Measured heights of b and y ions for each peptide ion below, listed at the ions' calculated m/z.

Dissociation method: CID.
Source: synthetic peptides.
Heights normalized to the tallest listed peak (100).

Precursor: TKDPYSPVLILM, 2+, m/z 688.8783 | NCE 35
```
230.150[7] (b2);
263.142[27] (y2);
345.177[3] (b3);
376.226[6] (y3);
395.193[3] (b7^2);
442.230[1] (b4);
489.311[7] (y4);
501.269[6] (b9^2);
557.811[24] (b10^2);
588.379[2] (y5);
605.293[42] (b5);
614.353[100] (b11^2);
638.354[3] (y11^2);
692.325[1] (b6);
772.464[12] (y7);
789.378[1] (b7);
888.446[11] (b8);
935.527[2] (y8);
1001.530[20] (b9);
1032.580[7] (y9);
1114.614[74] (b10);
1147.607[19] (y10);
1227.698[12] (b11)
```

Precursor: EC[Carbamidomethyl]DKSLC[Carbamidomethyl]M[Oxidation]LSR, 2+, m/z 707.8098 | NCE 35
```
262.151[8] (y2);
290.081[5] (b2);
367.163[1] (b6^2);
375.235[11] (y3);
398.196[1] (y6^2);
405.107[4] (b3);
447.178[1] (b7^2);
505.760[32] (y8^2);
522.270[10] (y4);
533.202[7] (b4);
563.273[21] (y9^2);
577.238[5] (b9^2);
620.234[7] (b5);
620.754[7] (b10^2);
643.289[51] (y10^2);
682.301[36] (y5);
733.319[6] (b6);
795.385[29] (y6);
882.417[100] (y7);
893.349[3] (b7);
1010.512[15] (y8);
1040.385[2] (b8);
1125.539[15] (y9);
1153.469[2] (b9);
1240.501[5] (b10);
1285.570[1] (y10)
```

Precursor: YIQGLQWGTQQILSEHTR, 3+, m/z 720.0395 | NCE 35
```
276.167[1] (y2);
277.155[9] (b2);
315.154[1] (y5^2);
371.696[1] (y6^2);
405.213[10] (b3);
413.226[3] (y3);
428.238[1] (y7^2);
462.235[3] (b4);
492.267[1] (y8^2);
542.268[2] (y4);
556.296[1] (y9^2);
575.319[9] (b5);
606.820[2] (y10^2);
629.300[8] (y5);
635.331[28] (y11^2);
703.377[10] (b6);
728.371[13] (y12^2);
742.384[6] (y6);
792.400[37] (y13^2);
848.942[13] (y14^2);
855.468[2] (y7);
877.453[100] (y15^2);
889.457[6] (b7);
941.482[94] (y16^2);
941.976[94] (b16^2);
983.527[3] (y8);
998.024[1] (y17^2);
1047.526[1] (b9);
1111.585[1] (y9);
1175.584[1] (b10);
1212.633[1] (y10);
1269.655[1] (y11);
1303.643[1] (b11);
1416.727[1] (b12);
1455.734[1] (y12)
```

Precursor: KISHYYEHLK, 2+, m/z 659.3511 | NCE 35
```
242.186[8] (b2);
260.197[9] (y2);
315.174[1] (b5^2);
329.218[2] (b3);
396.706[1] (b6^2);
397.256[17] (y3);
426.716[1] (y6^2);
461.227[1] (b7^2);
466.277[15] (b4);
495.246[15] (y7^2);
526.298[9] (y4);
529.756[41] (b8^2);
538.762[59] (y8^2);
586.298[100] (b9^2);
595.304[93] (y9^2);
629.341[36] (b5);
689.362[23] (y5);
792.404[7] (b6);
852.425[36] (y6);
921.446[22] (b7);
989.484[18] (y7);
1058.505[28] (b8);
1076.516[55] (y8);
1171.589[17] (b9);
1189.600[18] (y9)
```

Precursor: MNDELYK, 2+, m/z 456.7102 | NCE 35
```
147.113[6] (y1);
246.091[17] (b2);
310.176[14] (y2);
334.169[1] (y5^2);
361.118[5] (b3);
391.190[1] (y6^2);
423.260[5] (y3);
490.160[3] (b4);
552.303[8] (y4);
603.244[4] (b5);
667.330[72] (y5);
766.308[6] (b6);
781.373[100] (y6)
```

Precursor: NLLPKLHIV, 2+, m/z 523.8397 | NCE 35
```
228.134[21] (b2);
231.170[5] (y2);
305.208[1] (y5^2);
340.229[1] (b6^2);
341.218[51] (b3);
353.734[3] (y6^2);
368.229[2] (y3);
408.758[25] (b7^2);
410.276[18] (y7^2);
438.271[5] (b4);
465.300[61] (b8^2);
466.818[5] (y8^2);
481.313[2] (y4);
566.366[1] (b5);
609.408[2] (y5);
679.450[2] (b6);
706.461[100] (y6);
816.509[14] (b7);
819.545[23] (y7);
929.593[10] (b8);
932.629[1] (y8)
```

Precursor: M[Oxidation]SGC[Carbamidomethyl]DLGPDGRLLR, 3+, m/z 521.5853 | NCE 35
```
175.119[2] (y1);
201.147[1] (y3^2);
235.075[10] (b2);
279.198[1] (y4^2);
288.203[1] (y2);
292.096[1] (b3);
307.708[44] (y5^2);
365.222[1] (y6^2);
401.287[2] (y3);
413.748[16] (y7^2);
442.259[70] (y8^2);
452.127[2] (b4);
498.801[96] (y9^2);
556.315[35] (y10^2);
557.388[4] (y4);
567.154[11] (b5);
581.734[2] (b11^2);
614.410[3] (y5);
636.330[28] (y11^2);
638.276[2] (b12^2);
664.841[100] (y12^2);
680.238[2] (b6);
694.818[1] (b13^2);
708.357[42] (y13^2);
737.259[1] (b7);
826.489[1] (y7);
834.312[1] (b8);
883.511[1] (y8);
949.339[4] (b9)
```

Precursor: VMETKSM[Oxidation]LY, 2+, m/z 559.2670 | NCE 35
```
182.081[12] (y1);
231.116[25] (b2);
295.154[8] (b5^2);
295.165[8] (y2);
329.167[1] (y5^2);
360.159[10] (b3);
412.188[4] (b7^2);
442.201[1] (y3);
444.213[3] (y7^2);
461.206[9] (b4);
468.730[29] (b8^2);
509.733[18] (y8^2);
529.233[8] (y4);
589.301[5] (b5);
657.328[8] (y5);
676.333[1] (b6);
758.375[27] (y6);
823.369[15] (b7);
887.418[100] (y7);
936.453[30] (b8);
1018.458[5] (y8)
```